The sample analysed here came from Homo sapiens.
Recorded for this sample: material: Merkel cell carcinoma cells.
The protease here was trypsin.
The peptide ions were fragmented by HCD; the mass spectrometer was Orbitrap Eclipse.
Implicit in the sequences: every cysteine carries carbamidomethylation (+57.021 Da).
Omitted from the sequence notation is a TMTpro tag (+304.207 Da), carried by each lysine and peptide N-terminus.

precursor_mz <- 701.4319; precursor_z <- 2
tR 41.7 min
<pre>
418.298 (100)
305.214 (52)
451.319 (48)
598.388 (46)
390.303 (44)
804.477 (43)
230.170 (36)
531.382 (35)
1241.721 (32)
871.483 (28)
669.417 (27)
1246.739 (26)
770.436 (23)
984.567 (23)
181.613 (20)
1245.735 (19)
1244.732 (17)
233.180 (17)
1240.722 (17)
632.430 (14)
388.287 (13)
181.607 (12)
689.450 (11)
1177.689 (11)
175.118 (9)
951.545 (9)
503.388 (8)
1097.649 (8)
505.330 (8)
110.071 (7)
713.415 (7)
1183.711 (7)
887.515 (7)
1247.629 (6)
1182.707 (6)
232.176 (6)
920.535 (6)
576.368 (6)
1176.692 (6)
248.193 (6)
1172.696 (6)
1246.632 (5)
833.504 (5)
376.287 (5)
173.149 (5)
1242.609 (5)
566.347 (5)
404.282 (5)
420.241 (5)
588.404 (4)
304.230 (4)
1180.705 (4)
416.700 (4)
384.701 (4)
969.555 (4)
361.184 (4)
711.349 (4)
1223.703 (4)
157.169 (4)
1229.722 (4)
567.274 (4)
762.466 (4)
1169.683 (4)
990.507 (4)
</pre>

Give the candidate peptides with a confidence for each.
LITGDFK (prob. 0.99)

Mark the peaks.
418.298 -> b(1)+, 305.214 -> intact tag, 451.319 -> y(1)+, 598.388 -> y(2)+, 390.303 -> a(1)+, 804.477 -> b(5)+, 531.382 -> b(2)+, 871.483 -> y(5)+, 770.436 -> y(4)+, 984.567 -> y(6)+, 632.430 -> b(3)+, 689.450 -> b(4)+, 951.545 -> b(6)+, 503.388 -> a(2)+, 713.415 -> y(3)+

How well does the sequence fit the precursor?
A theoretical m/z of 701.4335 puts the error at -2.3 ppm.

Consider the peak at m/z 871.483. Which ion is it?
The peak at m/z 871.483 comes from y(5)+, that is, the last 5 residues (TGDFK), charge 1+.

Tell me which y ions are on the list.
y1, y2, y3, y4, y5 and y6.

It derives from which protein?
TELO2-interacting protein 1 homolog (TTI1, O43156), residues 220 to 226.